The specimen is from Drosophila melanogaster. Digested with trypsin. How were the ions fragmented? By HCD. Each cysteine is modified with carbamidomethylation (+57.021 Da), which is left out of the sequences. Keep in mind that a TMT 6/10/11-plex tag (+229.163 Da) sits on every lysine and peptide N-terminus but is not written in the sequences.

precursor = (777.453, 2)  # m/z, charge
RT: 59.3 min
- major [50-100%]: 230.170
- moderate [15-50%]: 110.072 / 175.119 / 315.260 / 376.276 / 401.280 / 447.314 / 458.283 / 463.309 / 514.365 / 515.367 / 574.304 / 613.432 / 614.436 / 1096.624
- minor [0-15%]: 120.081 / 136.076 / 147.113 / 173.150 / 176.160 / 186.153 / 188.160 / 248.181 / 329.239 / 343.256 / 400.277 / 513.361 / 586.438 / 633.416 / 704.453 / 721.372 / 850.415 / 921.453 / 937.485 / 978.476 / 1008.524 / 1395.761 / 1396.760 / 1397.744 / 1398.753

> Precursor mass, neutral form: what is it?
Multiplying (m/z − 1.00728) by 2 gives a neutral mass of 1552.891 Da.

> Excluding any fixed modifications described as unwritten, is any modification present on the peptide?
None.

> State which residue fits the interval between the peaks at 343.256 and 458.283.
Between the peaks lies a gap of 115.027, matching aspartate (D), for which the residue mass is 115.027.

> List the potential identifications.
LDGATYSAVAK
Confidence: confident
Other possibilities: none

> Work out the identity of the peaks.
230.170	cleaved tag
458.283	b2
376.276	y1
1096.624	y9
447.314	y2
315.260	a1
343.256	b1
136.076	imm Y
704.453	y5
937.485	b7
1008.524	b8

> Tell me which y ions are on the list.
y1, y2, y5 and y9.

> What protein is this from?
Carbohydrate kinase PfkB domain-containing protein (Dmel\CG2794, Q9VPR3), residues 369 to 379 (other genes whose proteins hold it: 1).

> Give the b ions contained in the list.
b1, b2, b7 and b8.

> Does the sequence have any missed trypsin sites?
None were missed.